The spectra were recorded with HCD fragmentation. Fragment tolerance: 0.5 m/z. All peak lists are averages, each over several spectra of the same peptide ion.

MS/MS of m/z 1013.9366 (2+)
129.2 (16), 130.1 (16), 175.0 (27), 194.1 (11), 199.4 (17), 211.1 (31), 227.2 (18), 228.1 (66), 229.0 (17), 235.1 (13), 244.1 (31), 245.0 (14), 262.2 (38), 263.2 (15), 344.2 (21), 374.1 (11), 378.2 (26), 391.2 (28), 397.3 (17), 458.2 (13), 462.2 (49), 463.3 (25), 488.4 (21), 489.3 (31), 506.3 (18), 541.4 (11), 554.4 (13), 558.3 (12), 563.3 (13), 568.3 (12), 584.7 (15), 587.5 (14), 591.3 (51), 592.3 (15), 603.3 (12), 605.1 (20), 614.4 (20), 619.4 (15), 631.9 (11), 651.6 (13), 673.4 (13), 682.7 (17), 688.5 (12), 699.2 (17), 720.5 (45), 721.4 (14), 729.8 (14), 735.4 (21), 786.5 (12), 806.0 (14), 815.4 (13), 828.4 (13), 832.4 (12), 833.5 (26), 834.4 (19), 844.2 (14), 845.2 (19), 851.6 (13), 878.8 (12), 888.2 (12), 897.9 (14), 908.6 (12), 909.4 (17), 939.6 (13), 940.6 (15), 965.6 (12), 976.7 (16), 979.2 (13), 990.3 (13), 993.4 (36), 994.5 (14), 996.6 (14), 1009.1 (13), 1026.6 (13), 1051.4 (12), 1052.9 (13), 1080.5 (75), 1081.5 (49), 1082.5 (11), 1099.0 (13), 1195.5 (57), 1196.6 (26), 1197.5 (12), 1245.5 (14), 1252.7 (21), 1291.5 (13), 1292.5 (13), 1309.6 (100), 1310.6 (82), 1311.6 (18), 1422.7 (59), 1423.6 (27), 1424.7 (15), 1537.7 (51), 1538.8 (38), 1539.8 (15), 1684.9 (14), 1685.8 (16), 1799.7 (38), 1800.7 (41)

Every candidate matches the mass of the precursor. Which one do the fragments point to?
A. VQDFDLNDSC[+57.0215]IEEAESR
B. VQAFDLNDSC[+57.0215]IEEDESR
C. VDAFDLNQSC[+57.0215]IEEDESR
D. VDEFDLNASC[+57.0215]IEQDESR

Option: A; peptide: VQDFDLNDSC[+57.0215]IEEAESR. Ion matches (b and y): 18 for A, 7 for B, 6 for C and 6 for D.

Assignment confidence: 99%
Assigned peaks:
175.0 → y1+
211.1 → b2-NH3+
228.1 → b2+
262.2 → y2+
391.2 → y3+
462.2 → y4+
591.3 → y5+
592.3 → y5+ iso1
605.1 → b5+
720.5 → y6+
721.4 → y6+ iso1
815.4 → b7-NH3+
832.4 → b7+
833.5 → y7+
993.4 → y8+
994.5 → y8+ iso1
1080.5 → y9+
1081.5 → y9+ iso1
1195.5 → y10+
1196.6 → y10+ iso1
1291.5 → y11-H2O+
1309.6 → y11+
1310.6 → y11+ iso1
1422.7 → y12+
1423.6 → y12+ iso1
1537.7 → y13+
1538.8 → y13+ iso1
1684.9 → y14+
1685.8 → y14+ iso1
1799.7 → y15+
1800.7 → y15+ iso1